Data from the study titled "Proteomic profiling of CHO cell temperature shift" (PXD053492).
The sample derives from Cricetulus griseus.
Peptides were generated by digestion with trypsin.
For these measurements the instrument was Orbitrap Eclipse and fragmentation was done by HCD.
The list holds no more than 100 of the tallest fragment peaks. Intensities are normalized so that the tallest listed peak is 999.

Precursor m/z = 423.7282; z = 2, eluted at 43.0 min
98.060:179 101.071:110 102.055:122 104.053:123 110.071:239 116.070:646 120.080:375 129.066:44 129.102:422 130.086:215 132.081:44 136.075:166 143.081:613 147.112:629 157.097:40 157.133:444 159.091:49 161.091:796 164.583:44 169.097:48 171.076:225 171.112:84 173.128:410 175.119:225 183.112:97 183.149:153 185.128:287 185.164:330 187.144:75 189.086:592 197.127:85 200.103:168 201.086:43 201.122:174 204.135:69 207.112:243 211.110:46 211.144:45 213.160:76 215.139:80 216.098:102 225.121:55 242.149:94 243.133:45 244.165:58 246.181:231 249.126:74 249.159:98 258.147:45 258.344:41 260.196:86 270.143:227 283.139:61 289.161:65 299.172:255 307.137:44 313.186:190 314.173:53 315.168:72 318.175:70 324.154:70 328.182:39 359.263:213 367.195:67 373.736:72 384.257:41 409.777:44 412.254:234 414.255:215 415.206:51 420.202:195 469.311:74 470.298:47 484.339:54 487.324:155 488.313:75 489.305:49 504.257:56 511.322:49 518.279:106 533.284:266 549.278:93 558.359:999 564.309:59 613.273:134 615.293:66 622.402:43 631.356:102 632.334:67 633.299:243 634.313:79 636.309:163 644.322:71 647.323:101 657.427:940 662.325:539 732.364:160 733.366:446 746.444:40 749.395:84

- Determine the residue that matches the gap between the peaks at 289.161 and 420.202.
  Taking the difference yields 131.041, in agreement with methionine (M), residue mass 131.040.

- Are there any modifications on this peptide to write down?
  Nope.

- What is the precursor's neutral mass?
  845.442 Da, calculated as (m/z − 1.00728) × 2.

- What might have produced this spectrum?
  #1 LAEIMNR [0.99]

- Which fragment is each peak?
  immonium E = 102.055, immonium M = 104.053, a2 = 157.133, y1 = 175.119, b2 = 185.128, y2 = 289.161, b3 = 314.173, y3 = 420.202, y4 = 533.284, y5-H2O = 644.322, y5 = 662.325, y6 = 733.366
Probable second peptide in the scan: STVAQLVK, charge 2, m/z 423.26; its peaks: y1 = 147.112, b2 = 189.086, y2 = 246.181, y3 = 359.263, y4 = 487.324, y5 = 558.359, y6 = 657.427